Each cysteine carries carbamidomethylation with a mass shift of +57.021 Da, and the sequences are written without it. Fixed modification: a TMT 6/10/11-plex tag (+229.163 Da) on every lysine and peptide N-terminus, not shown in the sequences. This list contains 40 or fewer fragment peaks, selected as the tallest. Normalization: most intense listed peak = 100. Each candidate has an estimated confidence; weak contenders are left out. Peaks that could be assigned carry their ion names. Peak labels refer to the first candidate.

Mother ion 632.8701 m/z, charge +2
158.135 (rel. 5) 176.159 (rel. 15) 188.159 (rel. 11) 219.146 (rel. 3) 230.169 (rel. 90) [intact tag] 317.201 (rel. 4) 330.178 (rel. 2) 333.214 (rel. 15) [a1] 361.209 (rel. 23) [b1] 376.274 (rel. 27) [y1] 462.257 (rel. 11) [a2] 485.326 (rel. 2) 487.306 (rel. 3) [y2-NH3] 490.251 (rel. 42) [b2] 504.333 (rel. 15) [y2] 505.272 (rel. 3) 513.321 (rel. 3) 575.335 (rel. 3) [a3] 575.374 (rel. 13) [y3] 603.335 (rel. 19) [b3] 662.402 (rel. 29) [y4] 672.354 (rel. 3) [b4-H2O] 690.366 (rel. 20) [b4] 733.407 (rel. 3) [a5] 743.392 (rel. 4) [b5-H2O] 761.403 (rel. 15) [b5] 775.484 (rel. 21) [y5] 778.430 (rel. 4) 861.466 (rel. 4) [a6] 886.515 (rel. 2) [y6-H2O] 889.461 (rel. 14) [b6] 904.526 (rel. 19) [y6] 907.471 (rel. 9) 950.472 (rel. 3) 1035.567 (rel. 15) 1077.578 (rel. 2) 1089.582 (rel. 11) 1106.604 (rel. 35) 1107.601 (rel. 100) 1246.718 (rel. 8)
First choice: MELSAQK [very high, 99%]
PTMs: only the fixed ones | Mass error: -0.5 ppm | Explained intensity: 63% | Bonds covered: 6 of 6 | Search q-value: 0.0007 | Protein: Beta-sarcoglycan (NEMVEDRAFT_v1g242600, A7S3G6) | Protein's organism: Nematostella vectensis

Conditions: Species sampled: Nematostella vectensis. Sample details: material: decellularized mesoglea (extracellular matrix). Protein cleavage by trypsin. Acquired on Q Exactive.